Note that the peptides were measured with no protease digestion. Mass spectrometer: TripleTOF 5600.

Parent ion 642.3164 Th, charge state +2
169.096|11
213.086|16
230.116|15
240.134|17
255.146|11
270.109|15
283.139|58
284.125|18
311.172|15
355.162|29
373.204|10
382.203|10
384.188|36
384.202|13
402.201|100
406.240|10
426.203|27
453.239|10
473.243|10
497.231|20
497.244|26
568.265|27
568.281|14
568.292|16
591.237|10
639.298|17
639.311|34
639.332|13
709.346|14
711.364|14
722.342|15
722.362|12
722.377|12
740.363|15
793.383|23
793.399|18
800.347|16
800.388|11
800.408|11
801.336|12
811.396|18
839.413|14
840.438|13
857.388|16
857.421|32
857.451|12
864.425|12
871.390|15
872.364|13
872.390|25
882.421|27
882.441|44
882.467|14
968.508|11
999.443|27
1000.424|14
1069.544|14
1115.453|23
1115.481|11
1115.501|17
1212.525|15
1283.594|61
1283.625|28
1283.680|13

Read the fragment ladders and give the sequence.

The 2+ precursor at m/z 642.3164 corresponds to a neutral mass of 1282.618 Da.

b ladder, read from the N-terminal end, beginning with a proton (1.007):
b2 213.086: +212.079 = a gap that may be D + P (this step gives no order)
b3 284.125: +71.039 = A
b4 355.162: +71.037 = A
b5 426.203: +71.041 = A
b6 497.231: +71.028 = A
b7 568.265: +71.034 = A
b8 639.311: +71.046 = A
b9 740.363: +101.052 = T
b10 811.396: +71.033 = A
b11 882.441: +71.045 = A
The whole peptide (MH+ - H2O) lies 383.17 above the last b ion, matching a gap (residues unknown)

Putting the steps together: {212.079}AAAAAATAA{383.17}. This is not a full sequence.

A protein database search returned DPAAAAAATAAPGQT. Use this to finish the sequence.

- DP: calculated 212.080, observed 212.079
- PGQT: calculated 383.180, observed 383.17
Total: 1282.615 Da calculated, 1282.618 Da from the precursor.

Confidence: 99%
Assigned peaks: {"213.086": "b2", "230.116": "y2-18", "240.134": "int(PAA)", "283.139": "int(PGQ)", "284.125": "b3", "311.172": "int(PAAA)", "355.162": "b4", "384.188": "y4-18", "402.201": "y4", "426.203": "b5", "473.243": "y5", "497.231": "b6", "568.265": "b7", "639.311": "b8", "722.342": "b9-18", "740.363": "b9", "793.383": "b10-18", "811.396": "b10", "864.425": "b11-18", "882.441": "b11", "1283.625": "prec"}